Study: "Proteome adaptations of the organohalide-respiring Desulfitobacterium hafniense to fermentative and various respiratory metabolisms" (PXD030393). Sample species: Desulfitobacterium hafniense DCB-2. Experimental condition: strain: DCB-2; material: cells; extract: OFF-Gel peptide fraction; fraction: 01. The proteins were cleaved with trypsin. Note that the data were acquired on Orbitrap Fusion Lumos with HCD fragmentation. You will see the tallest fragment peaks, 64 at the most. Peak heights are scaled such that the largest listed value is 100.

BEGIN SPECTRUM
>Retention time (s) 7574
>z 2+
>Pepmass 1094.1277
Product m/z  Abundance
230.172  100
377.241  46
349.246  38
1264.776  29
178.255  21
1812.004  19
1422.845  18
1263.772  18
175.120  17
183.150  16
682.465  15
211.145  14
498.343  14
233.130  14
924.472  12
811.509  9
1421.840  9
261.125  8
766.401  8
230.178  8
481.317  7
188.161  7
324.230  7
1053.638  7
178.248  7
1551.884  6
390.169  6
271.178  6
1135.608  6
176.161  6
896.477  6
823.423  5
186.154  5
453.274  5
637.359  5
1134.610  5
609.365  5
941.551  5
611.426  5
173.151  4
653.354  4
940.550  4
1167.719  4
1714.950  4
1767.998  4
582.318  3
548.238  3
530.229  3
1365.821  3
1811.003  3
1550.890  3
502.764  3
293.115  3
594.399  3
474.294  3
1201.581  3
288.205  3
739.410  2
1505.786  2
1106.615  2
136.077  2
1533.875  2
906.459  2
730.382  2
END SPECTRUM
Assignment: (tmt)-FPYEGTPLLEEALPILR (confident, 99%)
Elemental formula: C101[13C]4H164N21[15N]O28; Error: +10.0 ppm; Share of listed intensity explained: 74%; Bonds covered: 14 of 16; Protein's organism: Desulfitobacterium hafniense; Residues whose order the peaks leave open: P7-L8, P14-I15
Annotation: [(175.120, "y1"), (288.205, "y2"), (498.343, "y4"), (611.426, "y5"), (682.465, "y6"), (811.509, "y7"), (940.550, "y8"), (1053.638, "y9"), (1263.772, "y11"), (1421.840, "y13"), (1550.890, "y14"), (1811.003, "y16"), (377.241, "b1"), (474.294, "b2"), (637.359, "b3"), (766.401, "b4"), (823.423, "b5"), (924.472, "b6"), (1134.610, "b8"), (1505.786, "b11"), (271.178, "y2-NH3"), (481.317, "y4-NH3"), (594.399, "y5-NH3"), (1533.875, "y14-NH3"), (906.459, "b6-H2O"), (349.246, "a1"), (609.365, "a3"), (896.477, "a6"), (1106.615, "a8"), (183.150, "internal-PL-CO"), (211.145, "internal-PL"), (233.130, "internal-PY-CO"), (261.125, "internal-PY"), (293.115, "internal-YE"), (324.230, "internal-PLL"), (390.169, "internal-PYE"), (453.274, "internal-PLLE"), (548.238, "internal-PYEGT"), (582.318, "internal-PLLEE"), (653.354, "internal-PLLEEA"), (136.077, "imm Y"), (230.172, "cleaved tag"), (941.551, "y8 isotope"), (1135.608, "b8 isotope")]